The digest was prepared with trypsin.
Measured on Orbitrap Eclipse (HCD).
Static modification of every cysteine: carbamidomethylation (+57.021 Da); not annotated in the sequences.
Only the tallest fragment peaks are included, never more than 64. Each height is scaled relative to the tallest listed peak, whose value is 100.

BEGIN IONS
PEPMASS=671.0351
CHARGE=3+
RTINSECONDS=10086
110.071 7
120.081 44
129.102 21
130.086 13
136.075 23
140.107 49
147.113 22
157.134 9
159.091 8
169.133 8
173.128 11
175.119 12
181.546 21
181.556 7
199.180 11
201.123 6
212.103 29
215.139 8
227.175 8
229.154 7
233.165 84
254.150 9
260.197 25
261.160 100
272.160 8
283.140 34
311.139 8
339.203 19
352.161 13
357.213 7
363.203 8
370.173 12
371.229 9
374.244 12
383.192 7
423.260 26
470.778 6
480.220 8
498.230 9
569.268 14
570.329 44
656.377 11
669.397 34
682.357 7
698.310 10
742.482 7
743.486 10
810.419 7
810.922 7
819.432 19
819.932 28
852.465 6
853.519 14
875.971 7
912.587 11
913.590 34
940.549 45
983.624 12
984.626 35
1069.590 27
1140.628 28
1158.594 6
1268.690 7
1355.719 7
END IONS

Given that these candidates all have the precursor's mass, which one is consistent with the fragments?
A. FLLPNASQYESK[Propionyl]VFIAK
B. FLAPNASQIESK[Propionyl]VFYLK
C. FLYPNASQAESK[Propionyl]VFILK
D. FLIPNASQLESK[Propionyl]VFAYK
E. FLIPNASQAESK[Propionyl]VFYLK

Chosen: E (FLIPNASQAESK[Propionyl]VFYLK).

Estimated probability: 0.90
Fragment ions: y1+ (147.113), y2+ (260.197), y3+ (423.260), y4+ (570.329), y5+ (669.397), y6+ (853.519), y7+ (940.549), y7++ (470.778), y8+ (1069.590), y9+ (1140.628), y10+ (1268.690), y11+ (1355.719), y14++ (819.432), y15++ (875.971), b2+ (261.160), b3+ (374.244), b6+ (656.377), y1-H2O+ (129.102), y1-NH3+ (130.086), y14-H2O++ (810.419), y14-NH3++ (810.922), a2+ (233.165), int LI-CO (199.180), int PN (212.103), int LI (227.175), int SK[Propionyl]-H2O (254.150), int SK[Propionyl] (272.160), int PNA (283.140), int FY (311.139), int PNAS (370.173), int SK[Propionyl]V (371.229), int PNASQ (498.230), int PNASQA (569.268), imm F (120.081), imm Y (136.075), y14++ isotope (819.932)